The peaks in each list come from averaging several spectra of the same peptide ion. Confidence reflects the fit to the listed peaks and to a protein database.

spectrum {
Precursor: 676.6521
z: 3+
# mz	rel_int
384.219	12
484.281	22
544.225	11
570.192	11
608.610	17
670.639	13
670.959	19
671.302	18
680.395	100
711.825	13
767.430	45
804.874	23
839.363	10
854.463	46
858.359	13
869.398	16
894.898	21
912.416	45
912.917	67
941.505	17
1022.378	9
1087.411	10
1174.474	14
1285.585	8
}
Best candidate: GFSQVSHDNDSSSPVTVHK (very strong)
Modified residues: none; Elemental formula: C85H130N26O32; Matched intensity: 87%; Bond coverage: 10 of 18
Annotation: 680.395 is y6+; 912.917 is y17++ M+1; 854.463 is y8+; 912.416 is y17++; 767.430 is y7+; 804.874 is y15++; 484.281 is y4+; 670.959 is prec-NH3+++; 671.302 is prec-NH3+++ M+1; 608.610 is y17+++; 941.505 is y9+; 1174.474 is b11+; 711.825 is y13++; 670.639 is prec-H2O+++; 858.359 is b8+; 384.219 is y7++; 544.225 is b10++; 1285.585 is y12+

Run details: The specimen is from Zea mays. Fragmentation | CID.